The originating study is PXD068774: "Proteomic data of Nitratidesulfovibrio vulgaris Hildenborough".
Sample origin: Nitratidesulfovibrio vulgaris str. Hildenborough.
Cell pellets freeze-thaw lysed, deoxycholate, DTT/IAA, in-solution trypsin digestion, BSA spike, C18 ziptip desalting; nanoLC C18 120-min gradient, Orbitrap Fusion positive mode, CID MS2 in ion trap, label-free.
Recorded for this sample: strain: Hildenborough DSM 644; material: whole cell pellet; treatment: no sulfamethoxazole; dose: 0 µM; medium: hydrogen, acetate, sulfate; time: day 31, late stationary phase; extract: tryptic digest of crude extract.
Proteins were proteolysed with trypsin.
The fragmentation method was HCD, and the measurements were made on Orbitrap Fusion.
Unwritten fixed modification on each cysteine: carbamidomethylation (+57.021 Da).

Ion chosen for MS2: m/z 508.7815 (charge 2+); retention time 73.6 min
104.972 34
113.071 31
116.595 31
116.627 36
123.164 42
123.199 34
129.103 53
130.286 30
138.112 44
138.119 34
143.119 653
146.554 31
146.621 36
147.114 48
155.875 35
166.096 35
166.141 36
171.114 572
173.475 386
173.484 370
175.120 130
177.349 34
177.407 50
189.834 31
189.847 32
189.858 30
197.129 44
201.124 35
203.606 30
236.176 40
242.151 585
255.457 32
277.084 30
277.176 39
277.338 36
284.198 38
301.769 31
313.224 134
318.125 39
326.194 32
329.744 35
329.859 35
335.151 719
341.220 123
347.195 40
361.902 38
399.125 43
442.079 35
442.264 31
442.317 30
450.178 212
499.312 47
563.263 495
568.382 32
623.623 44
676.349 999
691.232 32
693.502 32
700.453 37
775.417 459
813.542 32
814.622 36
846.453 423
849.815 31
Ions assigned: y1 +R (175.120), y2 +C (335.151), y3 +D (450.178), y4 +L (563.263), y5 +L (676.349), y6 +V (775.417), y7 +A (846.453), b2 +GL (171.114), b3 +A (242.151), b4 +V (341.220), y2-17 (318.125), a2 (143.119), a4 (313.224), internal LAV (284.198)
First choice: GLAVLLDCR
Confidence in the match: confident, 99%
Modifications: only the fixed ones | Molecular formula: C43H77N13O13S | Calculated monoisotopic mass: 1015.5485 Da | Matched intensity: 69% | From protein: Probable GTP-binding protein EngB (engB, Q72BH2) | Protein positions: 108-116